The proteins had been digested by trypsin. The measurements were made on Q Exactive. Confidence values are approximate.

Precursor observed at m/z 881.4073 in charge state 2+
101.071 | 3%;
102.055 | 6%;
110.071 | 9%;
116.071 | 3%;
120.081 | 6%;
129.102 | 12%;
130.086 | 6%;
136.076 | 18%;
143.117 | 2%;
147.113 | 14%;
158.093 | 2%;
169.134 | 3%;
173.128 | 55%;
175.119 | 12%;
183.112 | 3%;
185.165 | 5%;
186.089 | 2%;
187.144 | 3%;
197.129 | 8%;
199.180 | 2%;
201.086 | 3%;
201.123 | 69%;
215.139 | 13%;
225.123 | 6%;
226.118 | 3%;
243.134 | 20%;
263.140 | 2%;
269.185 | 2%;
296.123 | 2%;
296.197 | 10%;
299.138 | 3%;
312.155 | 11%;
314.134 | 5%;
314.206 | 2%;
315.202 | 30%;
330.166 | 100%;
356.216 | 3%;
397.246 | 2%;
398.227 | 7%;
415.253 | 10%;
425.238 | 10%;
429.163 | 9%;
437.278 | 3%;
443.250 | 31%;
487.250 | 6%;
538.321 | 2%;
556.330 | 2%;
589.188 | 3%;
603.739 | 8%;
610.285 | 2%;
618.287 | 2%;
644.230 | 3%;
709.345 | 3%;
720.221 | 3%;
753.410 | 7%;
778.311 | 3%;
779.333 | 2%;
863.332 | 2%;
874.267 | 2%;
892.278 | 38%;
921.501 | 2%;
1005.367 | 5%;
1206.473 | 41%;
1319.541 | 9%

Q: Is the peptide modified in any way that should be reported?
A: Yes, namely carbamidomethylation on C10.

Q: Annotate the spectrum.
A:
  102.055 imm(E)
  129.102 y1-H2O
  130.086 y1-NH3
  147.113 y1
  173.128 a2
  183.112 b2-H2O
  201.123 b2
  215.139 internal LE-CO
  225.123 internal LE-H2O
  243.134 internal LE
  296.123 internal PTD-H2O
  312.155 b3-H2O
  314.134 internal PTD
  315.202 y3
  330.166 b3
  356.216 internal LEI
  415.253 a4
  425.238 b4-H2O
  429.163 internal PTDD
  443.250 b4
  487.250 y5
  538.321 b5-H2O
  556.330 b5
  589.188 internal PTDDC[+57.0215]
  603.739 y11++
  618.287 y6
  778.311 y7
  1206.473 y11
  1319.541 y12

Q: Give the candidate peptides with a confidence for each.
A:
1) SLEILPTDDC[+57.0215]MGDPAK, probability 0.99